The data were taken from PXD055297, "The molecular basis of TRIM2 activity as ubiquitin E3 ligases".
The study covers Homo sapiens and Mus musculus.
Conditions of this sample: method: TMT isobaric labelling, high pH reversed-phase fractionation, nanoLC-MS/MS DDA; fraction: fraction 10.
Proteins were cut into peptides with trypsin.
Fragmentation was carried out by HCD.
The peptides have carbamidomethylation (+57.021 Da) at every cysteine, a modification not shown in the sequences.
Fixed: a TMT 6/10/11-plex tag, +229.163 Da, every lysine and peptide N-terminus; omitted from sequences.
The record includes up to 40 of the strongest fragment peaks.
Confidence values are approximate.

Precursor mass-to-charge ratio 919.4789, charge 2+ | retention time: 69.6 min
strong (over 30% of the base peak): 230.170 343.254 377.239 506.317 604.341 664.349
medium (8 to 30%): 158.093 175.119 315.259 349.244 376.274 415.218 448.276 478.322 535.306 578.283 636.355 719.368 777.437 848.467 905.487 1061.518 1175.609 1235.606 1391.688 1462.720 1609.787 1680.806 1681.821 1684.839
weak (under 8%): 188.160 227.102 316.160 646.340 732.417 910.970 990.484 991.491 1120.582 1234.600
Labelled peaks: y1 = 175.119; y6 = 604.341; y7 = 719.368; y10 = 990.484; y11 = 1061.518; b1 = 377.239; b2 = 448.276; b3 = 535.306; b4 = 664.349; b5 = 777.437; b6 = 848.467; b7 = 905.487; b10 = 1234.600; y1-NH3 = 158.093; y3-NH3 = 316.160; b4-H2O = 646.340; a1 = 349.244; a4 = 636.355; precursor-NH3 2+ = 910.970; whole tag = 230.170; y10 isotope = 991.491
Putative peptide: FASEIAGVDDLGTTGR (0.99)
PTMs: only the fixed ones | Molecular formula: C76[13C]4H129N20[15N]O28 | Monoisotopic mass: 1836.9420 Da | Precursor error: +0.7 ppm | Intensity explained: 59% | Bonds covered: 10 of 15 | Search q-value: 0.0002 | Residues the ladder does not order: V8-D9, L11-G15